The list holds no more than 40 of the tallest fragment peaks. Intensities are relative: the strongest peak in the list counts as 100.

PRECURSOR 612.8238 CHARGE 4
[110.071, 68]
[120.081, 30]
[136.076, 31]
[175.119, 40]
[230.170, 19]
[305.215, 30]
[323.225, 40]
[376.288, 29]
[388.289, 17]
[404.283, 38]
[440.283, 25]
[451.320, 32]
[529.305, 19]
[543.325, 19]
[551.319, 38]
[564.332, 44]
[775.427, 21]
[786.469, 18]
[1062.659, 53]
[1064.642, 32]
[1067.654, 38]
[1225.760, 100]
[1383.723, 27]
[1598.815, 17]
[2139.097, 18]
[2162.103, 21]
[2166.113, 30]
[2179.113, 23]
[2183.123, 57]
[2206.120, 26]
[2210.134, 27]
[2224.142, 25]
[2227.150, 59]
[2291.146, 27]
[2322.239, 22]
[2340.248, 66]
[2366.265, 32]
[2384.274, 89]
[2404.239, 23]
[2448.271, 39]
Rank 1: (tmtpro)-VM(ox)LGETNPADSK(tmtpro)PGTIR, carrying a calcium ion in place of two protons (+37.947 Da) at an undetermined site
ID confidence: toss-up, 40%
Fragment annotation: 175.119 (y1 +R), 543.325 (y5), 1062.659 (y7 +SK(tmtpro)), 1383.723 (y10 +PAD(ca)), 1598.815 (y12 +TN), 404.283 (b1 +(tmtpro)-V), 551.319 (b2 +M(ox)), 786.469 (b5-CH4SO), 376.288 (a1), 2448.271 (precursor), 305.215 (tag ion)

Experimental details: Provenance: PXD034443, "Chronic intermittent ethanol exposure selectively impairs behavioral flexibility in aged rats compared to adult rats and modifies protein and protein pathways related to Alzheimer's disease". Sample: Rattus norvegicus. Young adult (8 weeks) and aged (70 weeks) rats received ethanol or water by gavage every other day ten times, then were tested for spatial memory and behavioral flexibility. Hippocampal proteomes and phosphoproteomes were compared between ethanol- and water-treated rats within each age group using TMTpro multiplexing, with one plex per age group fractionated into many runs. Sample details: material: hippocampus; time: aged (70 weeks old at start); tmt mix: ethanol gavage and water gavage rats; fraction: 17. Digestion enzyme: trypsin. What were the spectra measured on? Q Exactive HF.